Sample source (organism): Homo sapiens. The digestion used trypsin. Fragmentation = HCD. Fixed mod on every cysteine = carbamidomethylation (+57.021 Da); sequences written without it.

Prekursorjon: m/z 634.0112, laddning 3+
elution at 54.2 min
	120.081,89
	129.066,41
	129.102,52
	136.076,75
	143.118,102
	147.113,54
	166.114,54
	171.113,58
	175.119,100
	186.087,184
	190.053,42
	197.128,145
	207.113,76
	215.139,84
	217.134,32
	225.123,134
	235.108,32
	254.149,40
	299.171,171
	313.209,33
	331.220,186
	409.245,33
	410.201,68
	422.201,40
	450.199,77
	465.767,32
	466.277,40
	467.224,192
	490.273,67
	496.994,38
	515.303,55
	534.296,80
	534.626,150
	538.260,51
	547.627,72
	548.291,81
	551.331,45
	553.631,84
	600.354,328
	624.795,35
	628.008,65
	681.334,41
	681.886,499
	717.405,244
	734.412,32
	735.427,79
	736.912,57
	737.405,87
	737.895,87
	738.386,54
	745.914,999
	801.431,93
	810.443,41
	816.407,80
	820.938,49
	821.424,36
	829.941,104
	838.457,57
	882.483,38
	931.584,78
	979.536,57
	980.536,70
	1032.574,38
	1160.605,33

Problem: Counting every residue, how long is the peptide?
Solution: A total of 17 residues.

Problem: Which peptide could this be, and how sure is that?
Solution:
* (pyro)-QLGQGAYGIVWKAVDRR | 0.99

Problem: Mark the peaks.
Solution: 745.91: y13++, 681.89: y11++, 600.35: y10++, 717.41: y12++, 467.22: b5, 331.22: y2, 186.09: internal GQ, 299.17: internal LGQ, 197.13: a2, 225.12: b2, 829.94: y15-NH3++, 143.12: internal LG-CO, 175.12: y1, 801.43: y14-NH3++, 737.41: y13-NH3++, 450.20: b5-NH3, 207.11: b2-H2O, 136.08: imm. Y, 410.20: b4, 628.01: precursor-H2O+++, 171.11: internal LG, 838.46: y15++, 736.91: y13-H2O++, 515.30: y8++, 166.11: y2++, 538.26: b6, 129.07: internal GA, 254.15: a3, 313.21: y2-H2O, 465.77: y7++, 235.11: internal AY